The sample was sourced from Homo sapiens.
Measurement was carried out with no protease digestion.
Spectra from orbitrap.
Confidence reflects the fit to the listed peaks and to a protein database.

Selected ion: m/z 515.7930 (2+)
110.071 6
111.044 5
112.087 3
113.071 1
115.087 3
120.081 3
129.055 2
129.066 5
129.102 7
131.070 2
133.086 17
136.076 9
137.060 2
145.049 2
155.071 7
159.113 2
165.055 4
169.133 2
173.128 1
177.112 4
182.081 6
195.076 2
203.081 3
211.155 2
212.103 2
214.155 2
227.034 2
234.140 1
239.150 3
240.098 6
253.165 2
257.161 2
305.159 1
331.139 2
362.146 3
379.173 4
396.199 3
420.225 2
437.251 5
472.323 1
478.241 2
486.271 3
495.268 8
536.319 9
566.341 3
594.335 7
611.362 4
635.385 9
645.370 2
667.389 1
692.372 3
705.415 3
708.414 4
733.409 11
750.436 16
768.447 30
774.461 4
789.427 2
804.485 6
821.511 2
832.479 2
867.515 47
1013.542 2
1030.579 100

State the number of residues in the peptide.
Peptide length = 8 residues.

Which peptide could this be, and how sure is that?
[Gln->pyro-Glu]-QQRVVRVY (almost certain, 99%)

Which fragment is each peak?
imm. R-NH3 at 112.087, imm. Y at 136.076, y_1 at 182.081, a_2 at 212.103, b_2 at 240.098, b_3-NH3 at 379.173, b_3 at 396.199, y_3-NH3 at 420.225, y_3 at 437.251, b_4-NH3 at 478.241, b_4 at 495.268, y_4 at 536.319, a_5 at 566.341, b_5 at 594.335, y_5 at 635.385, b_6-NH3 at 733.409, b_6 at 750.436, y_6-NH3 at 774.461, b_7-NH3 at 832.479, parent at 1030.579